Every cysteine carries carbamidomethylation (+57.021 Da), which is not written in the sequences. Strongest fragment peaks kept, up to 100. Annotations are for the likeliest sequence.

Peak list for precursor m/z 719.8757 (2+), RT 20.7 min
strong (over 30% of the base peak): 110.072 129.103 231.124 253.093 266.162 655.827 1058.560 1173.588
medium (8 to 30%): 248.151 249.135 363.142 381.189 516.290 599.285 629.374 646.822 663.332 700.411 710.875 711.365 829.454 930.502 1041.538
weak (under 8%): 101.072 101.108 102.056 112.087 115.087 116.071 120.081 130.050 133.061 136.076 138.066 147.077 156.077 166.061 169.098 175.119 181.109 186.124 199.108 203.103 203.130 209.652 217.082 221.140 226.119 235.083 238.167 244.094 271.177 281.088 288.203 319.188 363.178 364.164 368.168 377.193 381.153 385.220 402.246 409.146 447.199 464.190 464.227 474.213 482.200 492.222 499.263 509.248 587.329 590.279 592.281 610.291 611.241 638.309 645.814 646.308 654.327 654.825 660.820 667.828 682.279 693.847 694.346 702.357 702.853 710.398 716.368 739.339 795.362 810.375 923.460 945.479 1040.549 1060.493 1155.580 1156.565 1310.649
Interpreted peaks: 288.20 (y2 +RL); 402.25 (y3 +N); 516.29 (y4 +N); 629.37 (y5 +I); 700.41 (y6 +A); 829.45 (y7 +E); 930.50 (y8 +T); 1058.56 (y9 +Q); 1173.59 (y10 +D); 1310.65 (y11 +H); 655.83 (y11²⁺); 266.16 (b2 +KH); 381.19 (b3 +D); 509.25 (b4 +Q); 610.29 (b5 +T); 739.34 (b6 +E); 810.38 (b7 +A); 923.46 (b8 +I); 654.33 (b11²⁺ +NNR); 271.18 (y2-NH3); 385.22 (y3-NH3); 499.26 (y4-NH3); 1040.55 (y9-H2O); 1041.54 (y9-NH3); 1155.58 (y10-H2O); 1156.57 (y10-NH3); 646.82 (y11-H2O²⁺); 248.15 (b2-H2O); 249.14 (b2-NH3); 363.18 (b3-H2O); 364.16 (b3-NH3); 492.22 (b4-NH3); 592.28 (b5-H2O); 645.81 (b11-NH3²⁺); 101.11 (a1); 238.17 (a2); 710.88 (prec-H2O²⁺); 711.37 (prec-NH3²⁺); 244.09 (int(DQ)); 253.09 (int(HD)); 381.15 (int(HDQ)); 482.20 (int(HDQT)); 101.07 (Imm-Q); 102.06 (Imm-E); 110.07 (Imm-H); 112.09 (Imm-R-NH3); 654.83 (b11²⁺ 13C)
Matches: {"KHDQTEAINNRL": "99%"}
Elemental formula: C59H99N21O21
Theoretical neutral mass: 1437.7324 Da
Mass error: +3.1 ppm
Intensity explained: 66%
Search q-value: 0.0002
Observed mass: 1437.737 Da
Stretches of unproven order: none

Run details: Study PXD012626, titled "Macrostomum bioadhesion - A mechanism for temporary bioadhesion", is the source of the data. Sample origin: Macrostomum lignano. Protease: Lys-N. Instrument used: Q Exactive. Fragmentation used: HCD.